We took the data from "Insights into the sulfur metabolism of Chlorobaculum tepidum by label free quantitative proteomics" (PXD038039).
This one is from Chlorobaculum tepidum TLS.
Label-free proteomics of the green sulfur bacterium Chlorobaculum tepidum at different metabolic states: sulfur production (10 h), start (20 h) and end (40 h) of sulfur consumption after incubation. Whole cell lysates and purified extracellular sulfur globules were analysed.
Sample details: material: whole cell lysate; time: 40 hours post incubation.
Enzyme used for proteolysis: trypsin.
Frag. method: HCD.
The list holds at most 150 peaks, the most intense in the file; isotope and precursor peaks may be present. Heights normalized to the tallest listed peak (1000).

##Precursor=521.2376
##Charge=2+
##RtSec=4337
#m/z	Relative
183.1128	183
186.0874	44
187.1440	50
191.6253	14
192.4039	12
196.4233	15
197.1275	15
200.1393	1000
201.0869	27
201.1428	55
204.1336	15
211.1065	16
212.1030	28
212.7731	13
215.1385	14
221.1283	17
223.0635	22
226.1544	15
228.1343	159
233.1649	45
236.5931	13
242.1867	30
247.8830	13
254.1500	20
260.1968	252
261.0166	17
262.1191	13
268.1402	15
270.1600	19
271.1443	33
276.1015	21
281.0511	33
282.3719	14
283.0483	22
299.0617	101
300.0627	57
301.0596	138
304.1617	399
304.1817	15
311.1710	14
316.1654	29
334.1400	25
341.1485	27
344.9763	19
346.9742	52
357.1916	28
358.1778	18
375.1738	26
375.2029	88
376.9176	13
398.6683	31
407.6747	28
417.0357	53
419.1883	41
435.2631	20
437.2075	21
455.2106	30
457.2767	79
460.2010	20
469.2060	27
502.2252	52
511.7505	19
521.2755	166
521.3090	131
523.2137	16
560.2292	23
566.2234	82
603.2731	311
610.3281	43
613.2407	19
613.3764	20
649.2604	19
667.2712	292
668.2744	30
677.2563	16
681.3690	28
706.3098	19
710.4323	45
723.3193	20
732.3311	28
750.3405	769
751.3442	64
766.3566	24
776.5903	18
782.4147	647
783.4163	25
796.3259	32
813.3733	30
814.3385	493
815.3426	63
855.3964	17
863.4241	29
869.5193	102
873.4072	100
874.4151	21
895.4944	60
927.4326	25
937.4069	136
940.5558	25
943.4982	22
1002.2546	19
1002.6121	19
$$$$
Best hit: NLFTM[Oxidation]DER
Conf.: confident
Modifications: oxidation on M5
Share of listed intensity explained: 54%
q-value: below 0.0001
From protein: Valine--tRNA ligase (valS, Q8KC74)
Protein's organism: Chlorobaculum tepidum
Residues whose order the peaks leave open: E7-R8
Peak labels: 200.14: a2 | 750.34: y6-CH4SO | 814.34: y6 | 304.16: y2 | 603.27: y5-CH4SO | 667.27: y5 | 228.13: b2 | 375.20: b3 | 566.22: y4 | 751.34: y6-CH4SO iso1 | 815.34: y6 iso1 | 201.14: a2 iso1 | 502.23: y4-CH4SO | 419.19: y3 | 796.33: y6-H2O | 398.67: y6-H2O 2+ | 455.21: y7-H2O 2+ | 668.27: y5 iso1 | 863.42: y7-CH4SO | 357.19: b3-H2O | 407.67: y6 2+ | 927.43: y7 | 334.14: y5 2+ | 649.26: y5-H2O | 358.18: b3-NH3 | 211.11: b2-NH3